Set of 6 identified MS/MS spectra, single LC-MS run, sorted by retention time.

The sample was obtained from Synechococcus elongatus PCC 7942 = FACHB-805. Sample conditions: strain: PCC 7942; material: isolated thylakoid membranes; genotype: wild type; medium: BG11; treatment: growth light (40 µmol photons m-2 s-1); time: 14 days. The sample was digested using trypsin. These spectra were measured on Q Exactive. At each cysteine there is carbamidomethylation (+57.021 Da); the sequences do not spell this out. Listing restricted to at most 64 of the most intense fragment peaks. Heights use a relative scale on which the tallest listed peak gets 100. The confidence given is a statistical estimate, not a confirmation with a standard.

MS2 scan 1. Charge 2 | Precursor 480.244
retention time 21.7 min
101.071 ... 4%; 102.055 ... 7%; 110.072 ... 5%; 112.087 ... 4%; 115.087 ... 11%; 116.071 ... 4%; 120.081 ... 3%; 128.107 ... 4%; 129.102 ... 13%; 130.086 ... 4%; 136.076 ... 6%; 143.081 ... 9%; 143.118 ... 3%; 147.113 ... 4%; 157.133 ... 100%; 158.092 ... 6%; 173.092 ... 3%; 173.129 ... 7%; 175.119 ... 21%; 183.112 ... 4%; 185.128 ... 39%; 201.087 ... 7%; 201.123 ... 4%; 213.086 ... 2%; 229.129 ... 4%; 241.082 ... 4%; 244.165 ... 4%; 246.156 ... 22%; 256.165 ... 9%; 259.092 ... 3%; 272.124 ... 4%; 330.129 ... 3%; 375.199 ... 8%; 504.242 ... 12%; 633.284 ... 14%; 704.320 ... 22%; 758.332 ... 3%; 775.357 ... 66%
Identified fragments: 157.13 a_2+, 775.36 y_7+, 185.13 b_2+, 704.32 y_6+, 246.16 y_2+, 175.12 y_1+, 633.28 y_5+, 504.24 y_4+, 115.09 internal AA-CO, 143.08 internal AA, 256.17 b_3+, 375.20 y_3+, 102.06 immonium E, 201.09 internal AE, 158.09 y_1-NH3+, 112.09 immonium R-NH3, 272.12 internal AAE, 229.13 y_2-NH3+, 241.08 internal EE-H2O, 330.13 internal AEE, 259.09 internal EE, 173.09 internal AE-CO, 758.33 y_7-NH3+
Proposed sequence: AIAAEEEAR
Assignment confidence: 99%
Alternative assignments: none found
Molecular formula: C39H66N12O16
Theoretical neutral mass: 958.4720 Da
Measured neutral mass: 958.473 Da
Stretches of unproven order: A1-I2

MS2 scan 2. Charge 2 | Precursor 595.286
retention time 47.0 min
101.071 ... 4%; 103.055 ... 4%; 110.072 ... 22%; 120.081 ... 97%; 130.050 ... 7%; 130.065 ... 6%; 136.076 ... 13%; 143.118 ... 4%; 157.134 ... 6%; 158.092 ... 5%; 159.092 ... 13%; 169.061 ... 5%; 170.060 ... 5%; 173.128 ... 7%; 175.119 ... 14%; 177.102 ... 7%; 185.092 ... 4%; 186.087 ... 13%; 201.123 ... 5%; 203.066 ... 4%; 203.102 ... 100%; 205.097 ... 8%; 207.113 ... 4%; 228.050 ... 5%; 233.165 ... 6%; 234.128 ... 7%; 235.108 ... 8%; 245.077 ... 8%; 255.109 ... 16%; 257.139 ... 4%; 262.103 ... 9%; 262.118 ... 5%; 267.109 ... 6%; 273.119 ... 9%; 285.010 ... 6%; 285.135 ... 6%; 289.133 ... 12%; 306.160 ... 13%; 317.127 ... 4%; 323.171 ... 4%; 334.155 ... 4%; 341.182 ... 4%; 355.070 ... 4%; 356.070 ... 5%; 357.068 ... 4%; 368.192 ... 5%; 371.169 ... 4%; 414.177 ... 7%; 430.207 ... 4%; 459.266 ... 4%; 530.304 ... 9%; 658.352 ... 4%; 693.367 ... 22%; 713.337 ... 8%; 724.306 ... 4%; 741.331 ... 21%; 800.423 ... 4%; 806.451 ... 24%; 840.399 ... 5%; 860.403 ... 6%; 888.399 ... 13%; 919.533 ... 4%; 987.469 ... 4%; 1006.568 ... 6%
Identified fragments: 203.10 y_2+, 120.08 immonium F, 110.07 immonium H, 741.33 b_7+, 888.40 b_8+, 713.34 a_7+, 205.10 b_2+, 177.10 a_2+, 414.18 internal EHF, 860.40 a_8+, 267.11 internal EH, 285.14 internal HF, 262.12 b_3+, 371.17 b_7++, 987.47 b_9+, 724.31 b_7-NH3+, 257.14 internal HF-CO, 185.09 y_2-H2O+
Proposed sequence: FGGNVEHFVPS
Assignment confidence: 98%
Alternative assignments: none found
Molecular formula: C55H76N14O16
Theoretical neutral mass: 1188.5564 Da
Source protein: Phosphopantetheine adenylyltransferase (coaD, Q55235)
Residues: 136-146
Measured neutral mass: 1188.557 Da
Stretches of unproven order: F1-G2, N4-H7, P10-S11

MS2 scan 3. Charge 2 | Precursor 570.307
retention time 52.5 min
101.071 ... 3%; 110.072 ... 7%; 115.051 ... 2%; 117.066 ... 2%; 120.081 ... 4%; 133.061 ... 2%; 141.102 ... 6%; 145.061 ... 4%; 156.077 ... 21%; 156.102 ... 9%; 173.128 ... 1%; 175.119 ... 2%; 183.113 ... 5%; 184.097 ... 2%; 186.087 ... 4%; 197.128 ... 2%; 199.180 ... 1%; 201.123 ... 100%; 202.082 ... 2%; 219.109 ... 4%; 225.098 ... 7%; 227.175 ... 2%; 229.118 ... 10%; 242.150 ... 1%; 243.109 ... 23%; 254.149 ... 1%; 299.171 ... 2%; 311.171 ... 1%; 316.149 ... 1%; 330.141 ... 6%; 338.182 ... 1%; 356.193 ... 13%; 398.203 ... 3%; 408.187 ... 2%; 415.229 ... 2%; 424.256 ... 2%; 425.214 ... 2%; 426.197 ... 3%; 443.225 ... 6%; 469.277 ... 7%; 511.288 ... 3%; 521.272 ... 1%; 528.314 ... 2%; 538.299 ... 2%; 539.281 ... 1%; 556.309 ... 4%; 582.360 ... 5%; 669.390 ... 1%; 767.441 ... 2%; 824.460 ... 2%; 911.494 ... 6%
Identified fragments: 201.12 a_2+, 243.11 y_2+, 156.08 y_1+, 356.19 y_3+, 229.12 b_2+, 469.28 y_4+, 110.07 immonium H, 225.10 y_2-H2O+, 911.49 y_9+, 330.14 internal SGGQ, 582.36 y_5+, 145.06 internal SG, 186.09 internal GQ, 101.07 immonium Q, 227.18 internal LL, 824.46 y_8+, 202.08 internal SGG, 115.05 internal GG, 117.07 internal SG-CO, 299.17 internal GQL, 767.44 y_7+, 199.18 internal LL-CO, 242.15 internal QL, 316.15 b_3+, 338.18 y_3-H2O+
Proposed sequence: DISGGQLLLSH
Assignment confidence: 99%
Alternative assignments: none found
Molecular formula: C49H82N14O17
Theoretical neutral mass: 1138.5982 Da
Measured neutral mass: 1138.599 Da
Stretches of unproven order: D1-I2, G5-Q6

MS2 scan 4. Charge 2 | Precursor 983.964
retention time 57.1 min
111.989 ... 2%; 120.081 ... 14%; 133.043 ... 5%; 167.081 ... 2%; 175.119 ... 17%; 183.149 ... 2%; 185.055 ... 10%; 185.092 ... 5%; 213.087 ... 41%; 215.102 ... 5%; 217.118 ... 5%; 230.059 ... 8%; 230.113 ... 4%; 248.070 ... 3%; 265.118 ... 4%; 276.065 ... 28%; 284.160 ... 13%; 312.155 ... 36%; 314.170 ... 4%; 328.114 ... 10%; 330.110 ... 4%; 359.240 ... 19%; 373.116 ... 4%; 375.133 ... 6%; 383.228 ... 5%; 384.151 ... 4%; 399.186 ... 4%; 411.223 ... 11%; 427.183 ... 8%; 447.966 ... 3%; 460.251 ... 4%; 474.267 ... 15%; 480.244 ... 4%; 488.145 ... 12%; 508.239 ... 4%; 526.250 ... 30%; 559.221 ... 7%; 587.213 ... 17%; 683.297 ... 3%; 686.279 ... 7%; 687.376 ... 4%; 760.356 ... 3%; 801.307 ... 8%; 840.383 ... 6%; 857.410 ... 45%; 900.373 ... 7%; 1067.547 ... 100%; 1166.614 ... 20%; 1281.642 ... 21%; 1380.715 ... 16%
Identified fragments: 1067.55 y_10+, 857.41 y_8+, 213.09 internal DP, 312.16 internal PDV, 526.25 internal PDVVD, 276.07 b_2+, 1281.64 y_12+, 1166.61 y_11+, 359.24 y_3+, 175.12 y_1+, 587.21 b_5+, 1380.72 y_13+, 474.27 y_4+, 488.15 b_4+, 411.22 internal PDVV, 328.11 internal DPD, 427.18 internal DPDV, 801.31 b_7+, 900.37 b_8+, 686.28 b_6+, 559.22 a_5+, 840.38 y_8-NH3+, 185.09 internal DP-CO, 133.04 a_1+, 215.10 internal DV, 314.17 internal DVV, 384.15 internal PGND, 373.12 b_3+, 248.07 a_2+, 760.36 y_7+
Proposed sequence: CDPDVVDVPIPGNDDAIR
Assignment confidence: 99%
Alternative assignments: none found
Molecular formula: C82H131N23O31S
Theoretical neutral mass: 1965.9102 Da
Measured neutral mass: 1965.913 Da
Stretches of unproven order: C1-D2, P9-I10, G12-D14, A16-I17

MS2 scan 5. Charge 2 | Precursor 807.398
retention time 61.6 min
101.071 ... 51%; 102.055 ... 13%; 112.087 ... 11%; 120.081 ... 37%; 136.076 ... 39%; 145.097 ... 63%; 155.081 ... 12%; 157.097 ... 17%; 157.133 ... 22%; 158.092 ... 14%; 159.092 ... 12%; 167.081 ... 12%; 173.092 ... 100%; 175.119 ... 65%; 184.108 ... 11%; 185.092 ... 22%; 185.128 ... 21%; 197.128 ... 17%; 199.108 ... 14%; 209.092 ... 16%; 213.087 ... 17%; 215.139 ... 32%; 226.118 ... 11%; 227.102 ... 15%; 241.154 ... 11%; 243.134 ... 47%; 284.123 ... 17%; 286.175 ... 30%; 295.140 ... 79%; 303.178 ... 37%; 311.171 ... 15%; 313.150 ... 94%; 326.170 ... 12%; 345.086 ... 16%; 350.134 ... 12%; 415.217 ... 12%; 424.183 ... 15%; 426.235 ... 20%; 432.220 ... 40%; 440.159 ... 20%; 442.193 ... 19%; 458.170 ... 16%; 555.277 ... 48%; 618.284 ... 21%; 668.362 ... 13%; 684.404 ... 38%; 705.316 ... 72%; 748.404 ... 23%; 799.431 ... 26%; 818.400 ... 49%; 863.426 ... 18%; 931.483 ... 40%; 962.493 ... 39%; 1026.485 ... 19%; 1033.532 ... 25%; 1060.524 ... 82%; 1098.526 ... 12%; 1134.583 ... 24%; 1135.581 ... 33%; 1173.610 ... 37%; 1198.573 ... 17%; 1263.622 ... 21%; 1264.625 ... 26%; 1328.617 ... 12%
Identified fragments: 173.09 b_2+, 175.12 y_1+, 145.10 a_2+, 432.22 y_7++, 136.08 immonium Y, 962.49 y_8-CH4SO+, 684.40 y_6-CH4SO+, 1135.58 y_10-CH4SO+ isotope, 286.18 b_3+, 1264.63 y_11-CH4SO+ isotope, 799.43 y_7-CH4SO+, 1033.53 y_9-CH4SO+, 1134.58 y_10-CH4SO+, 748.40 y_6+, 1263.62 y_11-CH4SO+, 1026.49 y_8+, 863.43 y_7+, 1198.57 y_10+, 158.09 y_1-NH3+, 102.06 immonium E, 155.08 b_2-H2O+, 350.13 internal AYD, 415.22 b_4+, 112.09 immonium R-NH3
Proposed sequence: TAIETAYDAILM[+15.9949]ER selected as M+1
Assignment confidence: 99%
Alternative assignments: none found
Molecular formula: C69H113N17O25S
Theoretical neutral mass: 1611.7814 Da
Source protein: Molecular chaperone DnaJ (Synpcc7942_0558, Q31QS9)
Residues: 40-53
Measured neutral mass: 1612.781 Da (M+1 peak)
Stretches of unproven order: T1-A2, T5-A6, A9-E13

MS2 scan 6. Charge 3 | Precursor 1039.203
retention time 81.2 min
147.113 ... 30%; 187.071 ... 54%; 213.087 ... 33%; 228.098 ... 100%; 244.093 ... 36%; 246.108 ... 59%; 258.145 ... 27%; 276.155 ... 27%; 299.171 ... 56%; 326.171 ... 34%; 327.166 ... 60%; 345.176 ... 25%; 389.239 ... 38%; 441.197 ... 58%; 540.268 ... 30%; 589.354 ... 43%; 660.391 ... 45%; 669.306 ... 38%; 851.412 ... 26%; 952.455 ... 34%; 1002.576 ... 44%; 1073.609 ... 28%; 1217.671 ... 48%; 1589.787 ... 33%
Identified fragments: 228.10 b_3-H2O+, 327.17 b_4-H2O+, 246.11 b_3+, 441.20 internal PDID, 187.07 internal GE, 1217.67 y_12+, 660.39 y_6+, 1002.58 y_9+, 589.35 y_5+, 669.31 internal PDIDVE, 389.24 y_3+, 244.09 internal GEG, 326.17 internal PDI, 1589.79 y_16+, 213.09 internal PD, 147.11 y_1+, 540.27 internal PDIDV, 1073.61 y_10+, 276.16 y_2+, 258.15 y_2-H2O+, 345.18 b_4+
Proposed sequence: SGTVPDIDVESITVIGEGEGSATQIASLLEK
Assignment confidence: 90%
Alternative assignments: none found
Molecular formula: C133H223N33O52
Theoretical neutral mass: 3114.5820 Da
Source protein: Band 7 protein (SEA0027, Q54704)
Residues: 360-390
Measured neutral mass: 3114.587 Da
Stretches of unproven order: S1-T3, P5-I15, G16-E19, G20-S21, T23-I25, S27-L28